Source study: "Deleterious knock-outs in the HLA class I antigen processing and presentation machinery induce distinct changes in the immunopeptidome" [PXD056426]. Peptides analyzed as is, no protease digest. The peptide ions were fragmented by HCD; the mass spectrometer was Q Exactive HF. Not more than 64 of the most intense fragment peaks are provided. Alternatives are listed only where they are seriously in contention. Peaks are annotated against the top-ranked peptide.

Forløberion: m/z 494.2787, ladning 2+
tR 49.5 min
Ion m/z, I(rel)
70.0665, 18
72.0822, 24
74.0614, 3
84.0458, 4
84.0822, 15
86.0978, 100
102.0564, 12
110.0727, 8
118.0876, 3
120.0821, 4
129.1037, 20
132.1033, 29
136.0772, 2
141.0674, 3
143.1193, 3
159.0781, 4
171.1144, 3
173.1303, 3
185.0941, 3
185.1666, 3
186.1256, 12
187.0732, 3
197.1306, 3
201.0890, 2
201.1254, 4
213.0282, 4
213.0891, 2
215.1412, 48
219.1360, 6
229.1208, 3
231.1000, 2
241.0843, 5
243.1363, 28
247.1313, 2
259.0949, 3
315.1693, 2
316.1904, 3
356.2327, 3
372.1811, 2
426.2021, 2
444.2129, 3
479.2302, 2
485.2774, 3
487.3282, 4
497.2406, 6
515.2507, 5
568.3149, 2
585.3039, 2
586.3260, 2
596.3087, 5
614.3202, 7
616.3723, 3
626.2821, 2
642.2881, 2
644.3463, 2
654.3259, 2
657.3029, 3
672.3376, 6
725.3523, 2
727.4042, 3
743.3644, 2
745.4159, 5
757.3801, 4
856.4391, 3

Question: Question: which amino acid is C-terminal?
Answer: The residue is leucine or isoleucine (L/I).

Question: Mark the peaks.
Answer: 132.10: y1 | 616.37: y5 | 745.42: y6 | 243.14: b2 | 372.18: b3 | 614.32: b5 | 743.36: b6 | 727.40: y6-H2O | 596.31: b5-H2O | 725.35: b6-H2O | 215.14: a2 | 586.33: a5 | 231.10: int(EE-CO) | 241.08: int(EE-H2O) | 259.09: int(EE) | 485.28: int(KNEI) | 84.05: E-H2O immonium | 84.08: K-NH3 immonium | 86.10: L/I immonium | 102.06: E immonium

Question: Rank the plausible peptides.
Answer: LEEKNEIL
Reliability: 0.85
Other possibilities: something else 0.15

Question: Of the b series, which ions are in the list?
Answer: b2, b3, b5 and b6.